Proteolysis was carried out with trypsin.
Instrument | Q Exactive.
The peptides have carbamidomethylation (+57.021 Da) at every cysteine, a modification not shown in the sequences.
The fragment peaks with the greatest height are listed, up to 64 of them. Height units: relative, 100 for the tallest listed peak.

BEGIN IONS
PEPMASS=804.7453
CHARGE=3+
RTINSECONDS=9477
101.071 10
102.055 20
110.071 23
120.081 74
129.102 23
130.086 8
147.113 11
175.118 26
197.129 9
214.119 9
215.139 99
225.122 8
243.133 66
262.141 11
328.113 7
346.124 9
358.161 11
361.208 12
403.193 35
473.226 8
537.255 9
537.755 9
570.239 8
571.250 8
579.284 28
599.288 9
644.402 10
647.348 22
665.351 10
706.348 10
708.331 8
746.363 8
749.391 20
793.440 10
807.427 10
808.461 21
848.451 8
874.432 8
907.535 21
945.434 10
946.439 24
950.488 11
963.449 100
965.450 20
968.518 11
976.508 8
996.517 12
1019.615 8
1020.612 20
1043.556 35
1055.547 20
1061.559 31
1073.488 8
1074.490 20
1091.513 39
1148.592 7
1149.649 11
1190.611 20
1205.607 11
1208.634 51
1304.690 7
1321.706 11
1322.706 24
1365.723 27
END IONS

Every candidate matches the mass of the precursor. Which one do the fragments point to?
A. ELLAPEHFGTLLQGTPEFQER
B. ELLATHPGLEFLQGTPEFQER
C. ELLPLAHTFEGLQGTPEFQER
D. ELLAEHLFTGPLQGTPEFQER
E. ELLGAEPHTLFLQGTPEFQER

B, sequence ELLATHPGLEFLQGTPEFQER.

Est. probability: 0.99
Fragment annotation:
101.07: imm. Q
102.06: a1
110.07: imm. H
120.08: imm. F
175.12: y1
215.14: a2
225.12: b2-H2O
243.13: b2
403.19: y6++
473.23: y8-H2O++
537.26: y9-H2O++
537.76: y9-H2O++ iso1
579.28: y4
647.35: b6-H2O
665.35: b6
708.33: y5
874.43: y15++
945.43: y8-H2O
963.45: y8
1043.56: b10-H2O
1061.56: b10
1073.49: y9-H2O
1074.49: y9-NH3
1091.51: y9
1190.61: b11-H2O
1208.63: b11
1321.71: b12